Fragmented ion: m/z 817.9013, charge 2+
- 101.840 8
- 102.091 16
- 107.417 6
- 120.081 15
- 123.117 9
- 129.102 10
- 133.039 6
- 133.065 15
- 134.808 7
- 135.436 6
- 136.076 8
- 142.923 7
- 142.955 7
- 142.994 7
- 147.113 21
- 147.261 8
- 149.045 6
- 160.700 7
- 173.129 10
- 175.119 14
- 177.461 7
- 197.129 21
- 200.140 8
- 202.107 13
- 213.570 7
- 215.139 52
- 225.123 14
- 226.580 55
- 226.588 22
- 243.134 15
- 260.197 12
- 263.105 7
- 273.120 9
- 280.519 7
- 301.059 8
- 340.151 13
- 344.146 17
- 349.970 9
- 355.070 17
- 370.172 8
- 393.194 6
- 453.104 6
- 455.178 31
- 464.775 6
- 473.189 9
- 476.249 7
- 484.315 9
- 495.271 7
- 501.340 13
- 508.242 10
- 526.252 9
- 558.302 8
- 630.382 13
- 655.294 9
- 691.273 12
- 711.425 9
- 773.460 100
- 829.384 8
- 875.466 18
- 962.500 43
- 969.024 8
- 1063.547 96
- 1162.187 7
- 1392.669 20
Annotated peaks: 147.113: y1+; 260.197: y2+; 501.340: y4+; 630.382: y5+; 875.466: y7+; 962.500: y8+; 1063.547: y9+; 1392.669: y12+; 243.134: b2+; 473.189: b4+; 129.102: y1-H2O+; 484.315: y4-NH3+; 225.123: b2-H2O+; 340.151: b3-H2O+; 455.178: b4-H2O+; 655.294: b6-H2O+; 215.139: a2+; 344.146: internal LDD
Sequence: ELDDVTSNMEQIIK (prob. 0.99)
Elemental formula: C68H115N17O27S | Monoisotopic mass: 1633.7869 Da | Precursor error: +0.7 ppm | Cleavages seen: 9 of 13 | Observed mass: 1633.788 Da | Specificity: one end was not made by the enzyme | Residues the ladder does not order: E1-L2, N8-M9, Q11-I12

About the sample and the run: Powdered enamel demineralised in 10% TFA, stage-tip cleanup, single-shot or high-pH reversed-phase offline fractionation; nanoLC C18 77 min gradient (EASY-nLC 1200 or Evosep One) on Orbitrap Exploris 480, positive-mode DDA Top10 HCD. Recorded for this sample: run type: blank; method: EASY-nLC 1200, 77 min gradient, Orbitrap Exploris 480, DDA positive mode. The peptides come from proteins digested with trypsin. Tandem mass spectra were obtained by HCD.